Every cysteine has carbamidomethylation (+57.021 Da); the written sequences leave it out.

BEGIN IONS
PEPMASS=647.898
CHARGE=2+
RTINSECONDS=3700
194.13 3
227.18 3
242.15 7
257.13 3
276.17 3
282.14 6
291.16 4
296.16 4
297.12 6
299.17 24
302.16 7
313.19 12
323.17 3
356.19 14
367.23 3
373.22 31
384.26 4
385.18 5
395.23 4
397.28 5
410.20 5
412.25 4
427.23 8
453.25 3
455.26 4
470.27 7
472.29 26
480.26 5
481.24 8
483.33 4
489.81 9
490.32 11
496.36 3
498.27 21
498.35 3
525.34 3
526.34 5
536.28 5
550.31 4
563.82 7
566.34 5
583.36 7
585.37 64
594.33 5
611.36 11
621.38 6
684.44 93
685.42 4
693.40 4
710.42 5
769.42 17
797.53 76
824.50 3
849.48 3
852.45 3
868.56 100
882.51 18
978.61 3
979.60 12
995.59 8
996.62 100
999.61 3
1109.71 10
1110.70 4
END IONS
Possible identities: unidentified
Neutral mass: 1293.781 Da

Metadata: Sample source (organism): Adineta vaga. Conditions of this sample: material: whole animal soluble protein extract. For digestion, trypsin was used. The peptides were measured on timsTOF Pro.